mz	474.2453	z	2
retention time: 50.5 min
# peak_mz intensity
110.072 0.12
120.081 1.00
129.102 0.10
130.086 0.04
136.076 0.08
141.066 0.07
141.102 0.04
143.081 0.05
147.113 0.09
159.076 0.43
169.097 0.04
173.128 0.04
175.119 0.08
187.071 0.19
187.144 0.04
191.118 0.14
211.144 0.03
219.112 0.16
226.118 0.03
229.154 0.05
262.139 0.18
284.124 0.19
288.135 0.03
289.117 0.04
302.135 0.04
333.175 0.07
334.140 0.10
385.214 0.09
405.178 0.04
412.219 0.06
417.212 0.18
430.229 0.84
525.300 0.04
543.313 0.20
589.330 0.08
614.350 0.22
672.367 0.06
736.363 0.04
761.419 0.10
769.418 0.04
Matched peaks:
m/z 147.113: y1+ +K
m/z 262.139: y2+ +D
m/z 333.175: y3+ +A
m/z 430.229: y4+ +P
m/z 543.313: y5+ +L
m/z 614.350: y6+ +A
m/z 761.419: y7+ +F
m/z 187.071: b2+ +DA
m/z 334.140: b3+ +F
m/z 405.178: b4+ +A
m/z 129.102: y1-H2O+
m/z 130.086: y1-NH3+
m/z 412.219: y4-H2O+
m/z 525.300: y5-H2O+
m/z 159.076: a2+
m/z 141.102: internal PA-CO
m/z 169.097: internal PA
m/z 191.118: internal AF-CO
m/z 211.144: internal LP
m/z 219.112: internal AF
m/z 284.124: internal PAD
m/z 120.081: immonium F
Best candidate: DAFALPADK, 99%
Explained intensity: 79%; Taxon: Drosophila melanogaster; Precursor neutral mass: 946.476 Da; Order taken from the database: D1-A2

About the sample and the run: organism=Drosophila melanogaster. Protease: trypsin. MS2 spectra: HCD, acquired on Q Exactive.